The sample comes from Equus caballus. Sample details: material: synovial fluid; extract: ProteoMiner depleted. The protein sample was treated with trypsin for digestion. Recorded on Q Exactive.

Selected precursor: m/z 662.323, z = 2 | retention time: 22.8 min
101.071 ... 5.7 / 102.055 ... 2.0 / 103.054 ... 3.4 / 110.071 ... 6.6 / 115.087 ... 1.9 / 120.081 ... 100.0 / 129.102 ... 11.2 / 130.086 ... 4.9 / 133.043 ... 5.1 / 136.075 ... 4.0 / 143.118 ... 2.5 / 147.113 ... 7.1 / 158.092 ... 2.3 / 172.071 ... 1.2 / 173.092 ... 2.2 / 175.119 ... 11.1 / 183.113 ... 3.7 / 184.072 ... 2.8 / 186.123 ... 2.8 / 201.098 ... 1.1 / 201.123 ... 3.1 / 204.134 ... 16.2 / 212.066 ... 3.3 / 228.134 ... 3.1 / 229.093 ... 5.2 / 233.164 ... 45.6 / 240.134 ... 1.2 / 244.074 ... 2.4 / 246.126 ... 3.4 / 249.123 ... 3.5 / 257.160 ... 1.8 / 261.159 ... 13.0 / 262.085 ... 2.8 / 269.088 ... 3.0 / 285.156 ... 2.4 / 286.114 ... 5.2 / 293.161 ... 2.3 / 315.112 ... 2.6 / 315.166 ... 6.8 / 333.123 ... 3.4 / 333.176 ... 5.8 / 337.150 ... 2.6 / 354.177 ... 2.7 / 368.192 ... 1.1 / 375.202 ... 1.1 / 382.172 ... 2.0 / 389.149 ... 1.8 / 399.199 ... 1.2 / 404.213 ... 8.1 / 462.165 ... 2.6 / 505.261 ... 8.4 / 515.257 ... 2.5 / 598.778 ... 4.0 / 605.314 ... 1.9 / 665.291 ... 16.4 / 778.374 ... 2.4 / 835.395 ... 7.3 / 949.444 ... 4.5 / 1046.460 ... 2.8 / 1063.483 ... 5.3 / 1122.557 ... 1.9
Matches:
#1 FLNNGIC(+57.02)TAEGK - 99%
Modified residues: carbamidomethylation on C7; Formula: C56H90N16O19S; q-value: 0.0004; From protein: Complement factor I (CFI, A0A9L0RE17); Taxon: Equus caballus; Measured neutral mass: 1322.631 Da
Interpreted peaks: 120.08 is Imm-F, 233.16 is a(2), 665.29 is y(6), 204.13 is y(2), 261.16 is b(2), 129.10 is y(1)-18, 505.26 is y(5), 404.21 is y(4), 835.40 is y(8), 147.11 is y(1), 315.17 is y(3)-18, 333.18 is y(3), 1063.48 is y(10), 286.11 is NNG internal, 229.09 is NN internal, 133.04 is Imm-C(cam), 130.09 is y(1)-17, 949.44 is y(9), 333.12 is C(+57.02)TA internal, 228.13 is LN internal, 1046.46 is y(10)-17, 262.09 is C(+57.02)T internal, 186.12 is y(2)-18, 462.17 is C(+57.02)TAE internal, 315.11 is C(+57.02)TA-18 internal, 244.07 is C(+57.02)T-18 internal, 285.16 is NGI internal, 778.37 is y(7), 173.09 is TA internal, 102.06 is Imm-E, 172.07 is NG internal, 399.20 is LNNG internal, 201.10 is NN-28 internal, 375.20 is b(3)